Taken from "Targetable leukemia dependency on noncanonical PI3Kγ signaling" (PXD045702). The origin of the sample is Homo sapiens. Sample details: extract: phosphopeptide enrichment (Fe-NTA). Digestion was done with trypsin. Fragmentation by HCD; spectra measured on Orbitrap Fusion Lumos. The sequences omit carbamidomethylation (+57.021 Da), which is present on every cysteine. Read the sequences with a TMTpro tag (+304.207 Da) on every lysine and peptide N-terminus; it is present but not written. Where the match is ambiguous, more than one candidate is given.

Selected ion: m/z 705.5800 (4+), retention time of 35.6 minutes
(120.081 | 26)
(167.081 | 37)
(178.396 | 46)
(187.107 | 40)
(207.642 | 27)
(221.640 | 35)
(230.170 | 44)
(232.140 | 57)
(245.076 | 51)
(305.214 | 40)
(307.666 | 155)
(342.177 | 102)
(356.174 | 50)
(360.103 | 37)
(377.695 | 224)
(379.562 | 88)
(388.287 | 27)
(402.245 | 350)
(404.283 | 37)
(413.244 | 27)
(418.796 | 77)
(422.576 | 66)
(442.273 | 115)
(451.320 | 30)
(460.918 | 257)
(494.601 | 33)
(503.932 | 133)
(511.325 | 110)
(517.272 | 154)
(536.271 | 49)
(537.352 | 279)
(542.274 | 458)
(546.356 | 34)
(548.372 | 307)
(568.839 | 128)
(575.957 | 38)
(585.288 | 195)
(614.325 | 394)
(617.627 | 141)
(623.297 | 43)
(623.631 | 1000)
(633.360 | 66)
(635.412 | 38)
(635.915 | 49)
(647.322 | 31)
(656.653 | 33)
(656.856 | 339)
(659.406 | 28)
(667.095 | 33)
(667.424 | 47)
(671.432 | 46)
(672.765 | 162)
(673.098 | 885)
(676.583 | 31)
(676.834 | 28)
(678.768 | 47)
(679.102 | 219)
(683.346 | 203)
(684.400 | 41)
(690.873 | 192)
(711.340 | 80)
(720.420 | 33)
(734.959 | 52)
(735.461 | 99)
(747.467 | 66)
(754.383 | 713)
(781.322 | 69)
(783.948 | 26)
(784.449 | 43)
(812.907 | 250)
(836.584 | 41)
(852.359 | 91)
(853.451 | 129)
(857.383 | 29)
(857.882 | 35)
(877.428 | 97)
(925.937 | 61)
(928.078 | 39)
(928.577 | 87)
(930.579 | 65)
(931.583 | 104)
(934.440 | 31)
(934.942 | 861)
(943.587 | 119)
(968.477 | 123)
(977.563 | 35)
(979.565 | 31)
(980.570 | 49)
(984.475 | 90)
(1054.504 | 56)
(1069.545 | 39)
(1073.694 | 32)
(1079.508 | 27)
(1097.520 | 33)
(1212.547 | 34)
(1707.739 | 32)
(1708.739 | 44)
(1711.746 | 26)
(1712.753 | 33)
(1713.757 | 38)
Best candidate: HFKDEDEDEDVAS(+79.97)PDGLGR
Assignment confidence: confident, 99%
Mods: phosphorylation on S13 | Elemental formula: C104[13C]14H182N27[15N]4O46P | Precursor error: -1.2 ppm | Matched intensity: 61% | Backbone bonds with an ion: 15 of 18 | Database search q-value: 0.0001 | Precursor neutral mass: 2818.291 Da | Order taken from the database: F2-K3, G16-L17, G18-R19
Labelled peaks: 120.081 [imm(F)], 221.640 [b_1^2], 232.140 [y_2], 245.076 [int. DE], 305.214 [whole tag], 307.666 [y_6^2], 342.177 [y_7-H3PO4^2], 360.103 [int. DED], 377.695 [y_8-H3PO4^2], 379.562 [b_4^3], 402.245 [y_4], 422.576 [b_5^3], 442.273 [b_1], 460.918 [b_6^3], 503.932 [b_7^3], 511.325 [b_3^2], 517.272 [y_5], 542.274 [b_8^3], 568.839 [b_4^2], 585.288 [b_9^3], 614.325 [y_6], 623.631 [b_10^3], 633.360 [b_5^2], 656.653 [b_11^3], 683.346 [y_7-H3PO4], 690.873 [b_6^2], 754.383 [y_8-H3PO4], 781.322 [y_7], 812.907 [b_8^2], 852.359 [y_8], 853.451 [y_9-H3PO4], 877.428 [b_9^2], 925.937 [b_10-H2O^2], 934.942 [b_10^2], 968.477 [y_10-H3PO4], 984.475 [b_11^2], 1054.504 [b_13-H3PO4^2], 1097.520 [y_11-H3PO4], 1212.547 [y_12-H3PO4]